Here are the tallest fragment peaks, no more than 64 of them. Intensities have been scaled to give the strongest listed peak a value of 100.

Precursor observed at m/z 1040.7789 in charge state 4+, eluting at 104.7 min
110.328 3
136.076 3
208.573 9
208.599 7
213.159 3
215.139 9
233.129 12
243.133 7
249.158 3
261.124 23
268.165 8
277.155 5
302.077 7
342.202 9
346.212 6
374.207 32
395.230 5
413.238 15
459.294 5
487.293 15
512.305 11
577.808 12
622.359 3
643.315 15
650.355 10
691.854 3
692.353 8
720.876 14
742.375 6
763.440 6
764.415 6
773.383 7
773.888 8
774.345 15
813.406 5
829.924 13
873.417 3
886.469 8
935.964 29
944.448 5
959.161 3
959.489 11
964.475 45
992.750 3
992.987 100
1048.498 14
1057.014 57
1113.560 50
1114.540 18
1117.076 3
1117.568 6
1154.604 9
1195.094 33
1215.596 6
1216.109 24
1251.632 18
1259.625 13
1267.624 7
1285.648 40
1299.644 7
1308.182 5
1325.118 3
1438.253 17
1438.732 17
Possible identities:
1. EIVAVGKEEQAMPYLLYLQGGPGFEGPRPSEASGWIQR | fairly confident
Molecular formula: C188H287N49O56S
Monoisotopic mass: 4159.0837 Da
Precursor error: +0.7 ppm
Cleavages seen: 17 of 37
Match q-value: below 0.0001
Precursor neutral mass: 4159.086 Da
Peaks accounted for:
m/z 136.076: immonium Y
m/z 213.159: int. IV
m/z 215.139: a2
m/z 233.129: int. PY-CO
m/z 243.133: b2
m/z 249.158: int. YL-CO
m/z 261.124: int. PY
m/z 277.155: int. YL
m/z 342.202: b3
m/z 374.207: int. PYL
m/z 395.230: b4-H2O
m/z 413.238: b4
m/z 487.293: int. PYLL
m/z 512.305: b5
m/z 577.808: b11^2+
m/z 650.355: int. PYLLY
m/z 691.854: b13^2+
m/z 692.353: y12^2+
m/z 720.876: y13^2+
m/z 763.440: int. PYLLYL
m/z 773.383: b14^2+
m/z 773.888: b14^2+ 13C
m/z 829.924: b15^2+
m/z 886.469: b16^2+
m/z 935.964: y17^2+
m/z 959.161: y26^3+
m/z 959.489: b17-NH3^2+
m/z 964.475: y18^2+
m/z 992.987: y19^2+
m/z 1048.498: y20-NH3^2+
m/z 1057.014: y20^2+
m/z 1113.560: y21^2+
m/z 1117.076: b20^2+
m/z 1117.568: b20^2+ 13C
m/z 1154.604: b11
m/z 1195.094: y22^2+
m/z 1251.632: y23^2+
m/z 1267.624: b12-H2O
m/z 1285.648: b12
m/z 1299.644: y24-NH3^2+
m/z 1308.182: y24^2+

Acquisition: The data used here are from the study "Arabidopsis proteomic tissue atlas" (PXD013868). Organism of origin: Arabidopsis thaliana. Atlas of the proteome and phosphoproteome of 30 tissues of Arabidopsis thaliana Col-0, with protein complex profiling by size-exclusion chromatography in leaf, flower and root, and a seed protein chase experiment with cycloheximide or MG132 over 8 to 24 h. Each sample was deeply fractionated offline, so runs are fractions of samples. The sample: strain: Columbia-0; genotype: wild type. Cleavage enzyme: trypsin. Peptides were fragmented with HCD and the spectra were recorded on Q Exactive HF.